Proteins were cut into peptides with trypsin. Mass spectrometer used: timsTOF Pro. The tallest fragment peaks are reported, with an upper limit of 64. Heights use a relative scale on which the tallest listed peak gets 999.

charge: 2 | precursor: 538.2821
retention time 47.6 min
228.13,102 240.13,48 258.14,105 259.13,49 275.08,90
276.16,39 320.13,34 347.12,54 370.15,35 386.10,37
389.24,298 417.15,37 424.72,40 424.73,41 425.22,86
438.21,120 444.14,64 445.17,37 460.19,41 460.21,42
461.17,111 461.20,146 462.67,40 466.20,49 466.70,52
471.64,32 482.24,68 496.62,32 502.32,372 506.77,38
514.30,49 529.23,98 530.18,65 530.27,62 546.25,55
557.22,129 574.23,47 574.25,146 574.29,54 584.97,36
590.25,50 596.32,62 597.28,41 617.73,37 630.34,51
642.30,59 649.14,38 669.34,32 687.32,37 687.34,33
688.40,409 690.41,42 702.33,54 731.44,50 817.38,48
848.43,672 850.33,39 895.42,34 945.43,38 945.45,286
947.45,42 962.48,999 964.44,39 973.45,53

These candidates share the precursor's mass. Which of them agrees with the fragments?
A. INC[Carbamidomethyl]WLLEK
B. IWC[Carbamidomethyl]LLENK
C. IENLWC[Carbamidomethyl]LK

A, namely INC[Carbamidomethyl]WLLEK. Count the b and y ions that match: 10 for A, 2 for B and 1 for C.

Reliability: almost certain
Annotation:
y2 276.16
y3 389.24
y4 502.32
y5 688.40
y6 848.43
y6^2+ 424.72
y7 962.48
b2 228.13
b4 574.25
b5 687.34
y2-18 258.14
y2-17 259.13
y7-17 945.45
b3-18 370.15
b4-17 557.22
a4 546.25
NC[Carbamidomethyl] internal 275.08
C[Carbamidomethyl]W internal 347.12